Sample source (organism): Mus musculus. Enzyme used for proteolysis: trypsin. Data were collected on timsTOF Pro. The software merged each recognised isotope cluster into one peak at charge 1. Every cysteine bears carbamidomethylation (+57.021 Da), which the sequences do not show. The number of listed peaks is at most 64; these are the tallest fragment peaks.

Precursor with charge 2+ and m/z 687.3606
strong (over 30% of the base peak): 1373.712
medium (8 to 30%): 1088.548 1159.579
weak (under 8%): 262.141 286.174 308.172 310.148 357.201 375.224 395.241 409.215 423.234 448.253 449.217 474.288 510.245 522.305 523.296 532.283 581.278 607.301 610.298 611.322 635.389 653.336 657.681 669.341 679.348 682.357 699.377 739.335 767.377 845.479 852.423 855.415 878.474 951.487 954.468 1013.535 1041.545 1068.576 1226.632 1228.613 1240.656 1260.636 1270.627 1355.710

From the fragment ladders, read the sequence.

The precursor at m/z 687.3606, charge 2+, has a neutral mass of 1372.707 Da.

Stepping through the y ions from the C-terminus, beginning from water plus a proton (19.018):
y ion 610.298: +591.280 = a stretch of undetermined residues
y ion 739.335: +129.037 = E
y ion 852.423: +113.088 = L/I
y ion 951.487: +99.064 = V
y ion 1088.548: +137.061 = H
y ion 1159.579: +71.031 = A
y ion 1260.636: +101.057 = T
Subtracting the last y ion from MH+: 113.08 = L/I

Series: b; read from: N-terminus; start: a proton (1.007):
b ion 286.174: +285.167 = possibly V + W (order not shown)
b ion 423.234: +137.060 = H
b ion 522.305: +99.071 = V
b ion 635.389: +113.084 = L/I
b ion 878.474: +243.085 = possibly D + Q, or E + N, or G + W (order not shown)
b ion 1041.545: +163.071 = Y
Between the last b ion and the whole peptide (MH+ - H2O): 314.16 = possibly K + W (order not shown)

From b 878.474, y 610.298 and the neutral mass: 114.05 = N

So far the sequence reads LTAHVLENY<gap 314.16>, with masses in place of the unread parts. L = Leu or Ile.

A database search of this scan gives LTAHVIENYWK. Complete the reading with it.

314.16: WK, 314.174 by calculation
Peptide mass: 1372.714 Da (calculated).

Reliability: 99%
Peaks accounted for:
  610.298 y4
  739.335 y5
  852.423 y6
  951.487 y7
  1088.548 y8
  1159.579 y9
  1260.636 y10
  286.174 b3
  423.234 b4
  522.305 b5
  635.389 b6
  878.474 b8
  1041.545 b9
  395.241 a4
  1013.535 a9
  1373.712 parent
  308.172 internal AHV
  310.148 internal TAH
  409.215 internal TAHV